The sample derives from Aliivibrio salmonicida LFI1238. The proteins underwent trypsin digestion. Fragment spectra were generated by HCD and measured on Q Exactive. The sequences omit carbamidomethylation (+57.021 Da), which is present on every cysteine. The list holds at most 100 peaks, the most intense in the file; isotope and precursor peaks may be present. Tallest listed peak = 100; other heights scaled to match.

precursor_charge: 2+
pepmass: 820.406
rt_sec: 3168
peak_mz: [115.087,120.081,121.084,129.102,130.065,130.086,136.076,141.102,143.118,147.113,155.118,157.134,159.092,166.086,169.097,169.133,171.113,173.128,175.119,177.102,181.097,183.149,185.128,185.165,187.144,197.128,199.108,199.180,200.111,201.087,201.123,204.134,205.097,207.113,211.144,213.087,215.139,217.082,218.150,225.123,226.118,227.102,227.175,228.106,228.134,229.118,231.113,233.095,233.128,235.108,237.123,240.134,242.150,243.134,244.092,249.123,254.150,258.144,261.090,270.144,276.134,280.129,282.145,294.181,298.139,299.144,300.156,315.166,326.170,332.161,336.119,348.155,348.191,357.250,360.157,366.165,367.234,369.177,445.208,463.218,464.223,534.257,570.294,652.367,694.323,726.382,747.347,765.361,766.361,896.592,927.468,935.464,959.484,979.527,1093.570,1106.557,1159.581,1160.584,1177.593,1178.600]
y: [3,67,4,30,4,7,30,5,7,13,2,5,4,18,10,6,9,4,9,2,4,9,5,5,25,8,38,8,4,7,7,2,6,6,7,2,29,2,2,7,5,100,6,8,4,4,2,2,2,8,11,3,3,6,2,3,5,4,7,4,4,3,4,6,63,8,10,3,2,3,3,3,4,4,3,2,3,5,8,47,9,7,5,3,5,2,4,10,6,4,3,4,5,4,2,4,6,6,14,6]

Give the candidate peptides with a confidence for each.
ELGLKEMTGFAPEAF, probability 99%

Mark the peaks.
166.086 → y1
237.123 → y2
366.165 → y3
463.218 → y4
534.257 → y5
243.134 → b2
300.156 → b3
959.484 → b9
1106.557 → b10
1177.593 → b11
348.155 → y3-H2O
445.208 → y4-H2O
225.123 → b2-H2O
282.145 → b3-H2O
652.367 → b6-H2O
1159.581 → b11-H2O
215.139 → a2
276.134 → internal-GFA
280.129 → internal-APE-H2O
298.139 → internal-APE
369.177 → internal-APEA
120.081 → imm F
121.084 → imm F 13C
299.144 → internal-APE 13C
464.223 → y4 13C
1160.584 → b11-H2O 13C
1178.600 → b11 13C

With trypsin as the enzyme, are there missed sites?
The missed-cleavage count is 1, with no cut after K5.

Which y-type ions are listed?
y1, y2, y3, y4 and y5.

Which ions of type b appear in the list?
b2, b3, b9, b10 and b11.